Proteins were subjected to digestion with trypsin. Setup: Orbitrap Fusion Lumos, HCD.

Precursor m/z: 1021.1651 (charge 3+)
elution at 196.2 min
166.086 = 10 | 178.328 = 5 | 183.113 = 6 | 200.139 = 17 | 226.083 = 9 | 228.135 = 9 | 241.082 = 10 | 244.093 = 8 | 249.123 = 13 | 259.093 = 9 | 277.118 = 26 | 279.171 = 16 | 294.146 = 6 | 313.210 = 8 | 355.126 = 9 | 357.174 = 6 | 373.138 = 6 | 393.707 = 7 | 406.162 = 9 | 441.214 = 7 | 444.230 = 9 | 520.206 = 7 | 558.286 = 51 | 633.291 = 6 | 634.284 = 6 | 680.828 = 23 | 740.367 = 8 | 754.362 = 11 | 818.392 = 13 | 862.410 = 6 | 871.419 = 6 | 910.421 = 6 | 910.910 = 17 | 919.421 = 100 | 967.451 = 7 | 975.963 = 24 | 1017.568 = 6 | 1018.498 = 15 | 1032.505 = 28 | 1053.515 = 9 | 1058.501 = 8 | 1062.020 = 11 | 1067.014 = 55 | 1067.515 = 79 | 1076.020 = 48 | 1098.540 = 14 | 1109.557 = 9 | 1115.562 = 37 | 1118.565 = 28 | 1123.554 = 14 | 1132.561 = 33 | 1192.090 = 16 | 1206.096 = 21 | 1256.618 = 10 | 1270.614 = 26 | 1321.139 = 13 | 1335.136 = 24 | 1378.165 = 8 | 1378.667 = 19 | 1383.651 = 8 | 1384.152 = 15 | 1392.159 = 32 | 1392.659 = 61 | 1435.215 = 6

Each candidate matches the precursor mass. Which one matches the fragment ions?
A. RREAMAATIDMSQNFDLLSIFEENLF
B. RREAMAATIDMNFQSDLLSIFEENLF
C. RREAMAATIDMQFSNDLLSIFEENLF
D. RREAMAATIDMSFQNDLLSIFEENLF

Result: B, RREAMAATIDMNFQSDLLSIFEENLF. The b and y ion matches total 16 for A, 19 for B, 16 for C and 16 for D.

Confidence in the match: very high
Fragment ions:
m/z 166.09: y1+
m/z 200.14: internal NL-CO
m/z 226.08: internal EN-H2O
m/z 228.14: internal NL
m/z 241.08: internal EE-H2O
m/z 244.09: internal EN
m/z 249.12: internal FE-CO
m/z 259.09: internal EE
m/z 277.12: internal FE
m/z 279.17: y2+
m/z 313.21: b2+
m/z 355.13: internal EEN-H2O
m/z 357.17: internal ENL
m/z 373.14: internal EEN
m/z 393.71: b7++
m/z 406.16: internal FEE
m/z 444.23: b8++
m/z 520.21: internal FEEN
m/z 558.29: b10++
m/z 633.29: y5-H2O+
m/z 680.83: b12++
m/z 754.36: b13++
m/z 818.39: b14++
m/z 910.42: b16-H2O++
m/z 910.91: b16-NH3++
m/z 919.42: b16++
m/z 967.45: b17-NH3++
m/z 975.96: b17++
m/z 1032.51: b18++
m/z 1067.01: b19-H2O++
m/z 1067.52: b19-NH3++
m/z 1076.02: b19++
m/z 1098.54: b10-NH3+
m/z 1115.56: b10+
m/z 1123.55: b20-H2O++
m/z 1132.56: b20++
m/z 1206.10: b21++
m/z 1270.61: b22++
m/z 1335.14: b23++
m/z 1383.65: b24-NH3++
m/z 1384.15: b24-NH3++ M+1
m/z 1392.16: b24++
m/z 1392.66: b24++ M+1